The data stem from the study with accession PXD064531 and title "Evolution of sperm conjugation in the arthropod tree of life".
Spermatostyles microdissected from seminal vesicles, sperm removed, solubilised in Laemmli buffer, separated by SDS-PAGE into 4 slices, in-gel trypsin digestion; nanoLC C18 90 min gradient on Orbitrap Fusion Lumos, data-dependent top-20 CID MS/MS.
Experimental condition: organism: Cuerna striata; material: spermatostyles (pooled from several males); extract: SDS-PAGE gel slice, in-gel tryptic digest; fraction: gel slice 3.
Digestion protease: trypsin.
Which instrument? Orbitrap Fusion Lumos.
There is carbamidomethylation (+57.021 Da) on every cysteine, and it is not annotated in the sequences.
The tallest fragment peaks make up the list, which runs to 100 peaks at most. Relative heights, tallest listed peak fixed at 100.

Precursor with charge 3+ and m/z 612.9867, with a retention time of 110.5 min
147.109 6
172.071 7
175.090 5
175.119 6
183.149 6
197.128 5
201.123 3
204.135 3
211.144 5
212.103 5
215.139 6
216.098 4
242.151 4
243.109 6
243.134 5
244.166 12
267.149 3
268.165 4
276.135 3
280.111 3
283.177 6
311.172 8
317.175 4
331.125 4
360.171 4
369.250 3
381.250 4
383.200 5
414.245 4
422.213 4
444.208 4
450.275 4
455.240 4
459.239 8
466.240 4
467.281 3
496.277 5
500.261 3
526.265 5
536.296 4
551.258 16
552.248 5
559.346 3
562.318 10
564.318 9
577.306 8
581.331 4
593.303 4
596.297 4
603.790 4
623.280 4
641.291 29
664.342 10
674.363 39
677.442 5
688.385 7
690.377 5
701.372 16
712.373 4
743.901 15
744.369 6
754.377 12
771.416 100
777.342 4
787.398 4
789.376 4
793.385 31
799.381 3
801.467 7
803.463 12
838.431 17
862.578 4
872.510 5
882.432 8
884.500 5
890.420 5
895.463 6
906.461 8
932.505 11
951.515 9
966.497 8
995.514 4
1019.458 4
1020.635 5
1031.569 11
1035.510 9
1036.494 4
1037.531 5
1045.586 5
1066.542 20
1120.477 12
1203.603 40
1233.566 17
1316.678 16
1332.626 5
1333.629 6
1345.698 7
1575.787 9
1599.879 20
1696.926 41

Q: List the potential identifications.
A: GNAVSMFVFLPPYAAPR - 99%

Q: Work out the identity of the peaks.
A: 172.071 b(2); 175.119 y(1); 243.109 b(3); 414.245 y(4); 577.306 y(5); 674.363 y(6); 771.416 y(7); 884.500 y(8); 1031.569 y(9); 1066.542 b(10)

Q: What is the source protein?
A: Serpin domain-containing protein (g.38630, A0A1B6G556, Cuerna arida), residues 280 to 296.

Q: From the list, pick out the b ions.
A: b2, b3 and b10.

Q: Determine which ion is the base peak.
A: It is y(7) at m/z 771.416: the last 7 residues (PPYAAPR), charge 1+.